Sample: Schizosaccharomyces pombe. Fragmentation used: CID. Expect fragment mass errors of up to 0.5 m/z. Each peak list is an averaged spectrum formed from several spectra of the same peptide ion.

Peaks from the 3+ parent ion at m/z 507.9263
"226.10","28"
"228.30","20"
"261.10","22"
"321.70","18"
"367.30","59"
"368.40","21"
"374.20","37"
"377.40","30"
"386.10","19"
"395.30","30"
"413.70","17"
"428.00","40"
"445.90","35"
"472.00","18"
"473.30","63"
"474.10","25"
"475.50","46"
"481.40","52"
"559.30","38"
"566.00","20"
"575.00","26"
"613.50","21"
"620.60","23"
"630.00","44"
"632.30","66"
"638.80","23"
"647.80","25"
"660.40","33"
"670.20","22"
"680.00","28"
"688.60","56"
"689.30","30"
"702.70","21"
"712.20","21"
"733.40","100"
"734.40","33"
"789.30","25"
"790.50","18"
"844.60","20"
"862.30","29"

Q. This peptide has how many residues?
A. Residue count: 13.

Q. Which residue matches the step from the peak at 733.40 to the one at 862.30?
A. The gap equals 128.90 and corresponds to glutamate (E), which has a residue mass of 129.04.

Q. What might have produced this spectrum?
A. VKETTTETEELNK (0.99)

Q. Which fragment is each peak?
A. {"261.10": "y2", "321.70": "b6-18^2+", "367.30": "y6^2+", "374.20": "y3", "395.30": "b7^2+", "445.90": "b8^2+", "559.30": "b5", "632.30": "y5", "638.80": "y11-18^2+", "647.80": "y11^2+", "660.40": "b6", "688.60": "b12^2+", "712.20": "y12^2+", "733.40": "y6", "734.40": "y6 M+1", "789.30": "b7", "862.30": "y7"}

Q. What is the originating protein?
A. Heat shock protein 90 homolog (swo1, P41887), residues 255 to 267.